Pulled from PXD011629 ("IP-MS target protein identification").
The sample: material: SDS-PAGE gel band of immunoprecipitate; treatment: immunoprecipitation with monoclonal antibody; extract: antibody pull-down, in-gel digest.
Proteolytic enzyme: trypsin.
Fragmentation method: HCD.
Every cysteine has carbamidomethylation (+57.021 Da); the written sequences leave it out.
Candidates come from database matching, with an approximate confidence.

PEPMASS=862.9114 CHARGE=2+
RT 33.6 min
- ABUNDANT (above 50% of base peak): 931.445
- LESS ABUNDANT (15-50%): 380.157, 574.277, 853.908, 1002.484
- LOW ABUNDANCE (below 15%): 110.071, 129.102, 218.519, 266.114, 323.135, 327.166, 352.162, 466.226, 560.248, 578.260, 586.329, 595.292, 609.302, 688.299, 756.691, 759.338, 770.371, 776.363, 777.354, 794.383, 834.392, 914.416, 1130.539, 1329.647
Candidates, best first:
* QGPGGPTQAPPYPGMNR, probability 90%
Monoisotopic mass: 1723.8100 Da | Mass error: -1.0 ppm | Share of listed intensity explained: 81% | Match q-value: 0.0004 | Protein: AT-rich interactive domain-containing protein 1B (ARID1B, Q8NFD5) | Species: Homo sapiens | Precursor neutral mass: 1723.808 Da
Fragment ions: y8 (931.45); y5 (574.28); p-H2O(2+) (853.91); y9 (1002.48); b5-NH3 (380.16); b9-NH3 (777.35); b9-H2O (776.36); b4-NH3 (323.14); y8-NH3 (914.42); y10 (1130.54); y8(2+) (466.23); int(PTQ) (327.17); b3-NH3 (266.11); b9 (794.38); b7-NH3 (578.26); y7 (834.39); y15(2+) (770.37)